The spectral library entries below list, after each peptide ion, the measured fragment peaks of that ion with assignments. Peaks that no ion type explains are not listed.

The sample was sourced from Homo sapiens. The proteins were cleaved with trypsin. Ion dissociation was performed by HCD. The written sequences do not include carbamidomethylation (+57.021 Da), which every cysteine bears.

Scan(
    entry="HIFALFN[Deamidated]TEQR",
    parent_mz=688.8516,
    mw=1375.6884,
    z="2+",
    data=[(1239.637, 17, "y10"), (1126.553, 85, "y9"), (1109.528, 3, "y9-NH3"), (1108.543, 3, "y9-H2O"), (979.484, 17, "y8"), (961.478, 2, "y8-H2O"), (908.448, 10, "y7"), (795.363, 14, "y6"), (778.337, 2, "y6-NH3"), (679.847, 2, "precursor-H2O^2"), (648.294, 22, "y5"), (631.269, 3, "y5-NH3"), (630.285, 3, "y5-H2O"), (582.341, 3, "b5"), (554.344, 2, "a5"), (533.268, 64, "y4"), (469.255, 9, "b4"), (432.220, 2, "y3"), (398.218, 8, "b3"), (380.208, 22, "b3-H2O"), (332.197, 4, "int. IFA"), (303.178, 15, "y2"), (286.151, 5, "y2-NH3"), (261.160, 3, "int. IF"), (251.150, 40, "b2"), (233.165, 2, "int. IF-CO"), (223.156, 100, "a2"), (219.113, 2, "int. FA"), (175.119, 12, "y1"), (158.093, 2, "y1-NH3"), (120.081, 7, "immonium F"), (110.071, 37, "immonium H")]
)
Confidence in the match: 99%